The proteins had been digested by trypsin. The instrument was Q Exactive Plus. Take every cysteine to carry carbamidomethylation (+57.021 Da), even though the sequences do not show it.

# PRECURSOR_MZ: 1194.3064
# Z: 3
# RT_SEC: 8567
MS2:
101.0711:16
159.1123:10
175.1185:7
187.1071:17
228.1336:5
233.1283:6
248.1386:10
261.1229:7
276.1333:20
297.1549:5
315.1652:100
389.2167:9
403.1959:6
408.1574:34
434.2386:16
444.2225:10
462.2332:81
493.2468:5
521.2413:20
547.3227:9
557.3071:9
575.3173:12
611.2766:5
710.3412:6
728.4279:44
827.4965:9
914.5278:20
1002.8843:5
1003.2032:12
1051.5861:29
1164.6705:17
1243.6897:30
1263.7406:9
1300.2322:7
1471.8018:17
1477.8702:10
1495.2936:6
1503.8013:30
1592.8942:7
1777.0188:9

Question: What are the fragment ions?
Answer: y1 at 175.1185 | y6 at 728.4279 | y7 at 827.4965 | y8 at 914.5278 | y9 at 1051.5861 | y10 at 1164.6705 | y11 at 1263.7406 | y13 at 1477.8702 | y14 at 1592.8942 | y16 at 1777.0188 | y22^2 at 1243.6897 | y23^2 at 1300.2322 | y26^2 at 1503.8013 | b2 at 187.1071 | b3 at 315.1652 | b4 at 462.2332 | b5 at 575.3173 | y26-CH4SO^2 at 1471.8018 | y26-NH3^2 at 1495.2936 | b3-H2O at 297.1549 | b4-H2O at 444.2225 | b5-H2O at 557.3071 | a2 at 159.1123 | a4 at 434.2386 | a5 at 547.3227 | internal VQ at 228.1336 | internal PY-CO at 233.1283 | internal QF-CO at 248.1386 | internal PY at 261.1229 | internal QF at 276.1333 | internal QFI at 389.2167 | internal PYM[+15.9949] at 408.1574 | internal IPYM[+15.9949] at 521.2413 | internal PQEQQ at 611.2766 | internal PQEQQV at 710.3412 | immonium Q at 101.0711

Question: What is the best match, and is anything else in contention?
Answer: SVQFIPYM[+15.9949]LPQEQQVALDTLVIHSVPLETLR
Match probability: 99%

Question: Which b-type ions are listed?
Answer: b2, b3, b4 and b5.

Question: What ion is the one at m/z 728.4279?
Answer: What appears at m/z 728.4279 is y6, namely the last 6 residues (PLETLR), charge 1+.

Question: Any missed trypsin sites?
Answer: It has none.

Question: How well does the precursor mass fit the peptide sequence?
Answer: Calculated m/z: 1194.3076; error: -1.0 ppm.